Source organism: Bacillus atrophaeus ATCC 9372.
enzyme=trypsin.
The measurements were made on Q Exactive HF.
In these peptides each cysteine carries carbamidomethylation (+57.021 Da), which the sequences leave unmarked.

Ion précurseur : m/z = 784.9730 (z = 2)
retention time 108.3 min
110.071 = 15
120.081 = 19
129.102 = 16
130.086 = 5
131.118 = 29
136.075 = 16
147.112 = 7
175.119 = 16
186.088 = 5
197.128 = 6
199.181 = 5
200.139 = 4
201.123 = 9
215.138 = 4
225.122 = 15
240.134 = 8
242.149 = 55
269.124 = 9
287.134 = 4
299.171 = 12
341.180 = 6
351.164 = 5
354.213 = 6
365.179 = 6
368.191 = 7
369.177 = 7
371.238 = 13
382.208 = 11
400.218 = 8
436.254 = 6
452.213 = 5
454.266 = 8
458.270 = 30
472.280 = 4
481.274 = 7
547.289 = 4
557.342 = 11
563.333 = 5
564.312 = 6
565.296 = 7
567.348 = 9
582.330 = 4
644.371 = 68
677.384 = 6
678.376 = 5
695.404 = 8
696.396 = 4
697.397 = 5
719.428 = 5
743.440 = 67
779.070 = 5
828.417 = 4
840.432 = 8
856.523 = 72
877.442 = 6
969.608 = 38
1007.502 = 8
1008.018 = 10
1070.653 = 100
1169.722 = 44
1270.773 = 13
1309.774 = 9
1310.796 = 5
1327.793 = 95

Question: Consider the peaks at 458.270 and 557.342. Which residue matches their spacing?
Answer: Observed 99.072, residue mass 99.068, matched to valine (V).

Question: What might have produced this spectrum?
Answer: LQGTVTLLVSVSPVR
Certainty: 99%

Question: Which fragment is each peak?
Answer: y10 = 1070.653, y13 = 1327.793, y8 = 856.523, y6 = 644.371, y7 = 743.440, b2 = 242.149, y11 = 1169.722, y9 = 969.608, y4 = 458.270, y1 = 175.119, b2-NH3 = 225.122, y3 = 371.238, y12 = 1270.773, b3 = 299.171, b4-H2O = 382.208, y5 = 557.342, int(QGT-H2O) = 269.124, int(TV) = 201.123, y13-H2O = 1309.774, b7-H2O = 695.404, b4 = 400.218, b5-H2O = 481.274, y3-NH3 = 354.213, int(PV) = 197.128, int(QG) = 186.088, y14-H2O++ = 719.428, int(TL) = 215.138, int(QGT) = 287.134, b7-NH3 = 696.396

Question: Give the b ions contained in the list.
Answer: b2, b3 and b4.

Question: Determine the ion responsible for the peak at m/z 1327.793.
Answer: What appears at m/z 1327.793 is y13, namely the last 13 residues (GTVTLLVSVSPVR), charge 1+.

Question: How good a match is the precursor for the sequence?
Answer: +1.1 ppm, based on a calculated m/z of 784.9721.